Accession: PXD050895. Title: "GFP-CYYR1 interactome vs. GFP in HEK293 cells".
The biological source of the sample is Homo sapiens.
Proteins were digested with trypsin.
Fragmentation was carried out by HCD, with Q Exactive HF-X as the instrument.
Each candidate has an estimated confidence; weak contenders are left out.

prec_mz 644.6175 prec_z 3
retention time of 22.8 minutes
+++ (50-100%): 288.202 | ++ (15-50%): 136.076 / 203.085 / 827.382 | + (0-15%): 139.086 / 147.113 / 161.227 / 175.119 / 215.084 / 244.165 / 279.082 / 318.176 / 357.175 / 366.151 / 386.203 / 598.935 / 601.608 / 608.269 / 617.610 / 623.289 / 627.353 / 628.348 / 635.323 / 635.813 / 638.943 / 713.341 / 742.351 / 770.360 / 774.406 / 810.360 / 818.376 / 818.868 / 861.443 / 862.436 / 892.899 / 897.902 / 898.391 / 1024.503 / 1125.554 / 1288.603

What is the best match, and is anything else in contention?
1. M(ox)MNGGHYTYSENRVEK, probability 0.85
2. MM(ox)NGGHYTYSENRVEK, probability 0.10
Localization is not certain.

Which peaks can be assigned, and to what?
827.382: y14++
136.076: imm. Y
861.443: y7+
770.360: y13++
627.353: y5-H2O+
1024.503: y8+
1125.554: y9+
635.813: y10-H2O++
818.868: y14-NH3++
147.113: y1+
892.899: y15++
279.082: b2+
713.341: y11++
215.084: b2-CH4SO+
366.151: internal NGGH
628.348: y5-NH3+
1288.603: y10+
774.406: y6+
818.376: y14-H2O++
638.943: prec-NH3+++

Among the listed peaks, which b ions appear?
b2.

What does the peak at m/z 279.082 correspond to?
The peak at m/z 279.082 is b2+: the first 2 residues (MM), charge 1+.

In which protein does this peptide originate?
Parkinson disease protein 7 (PARK7, Q99497), residues 133 to 148.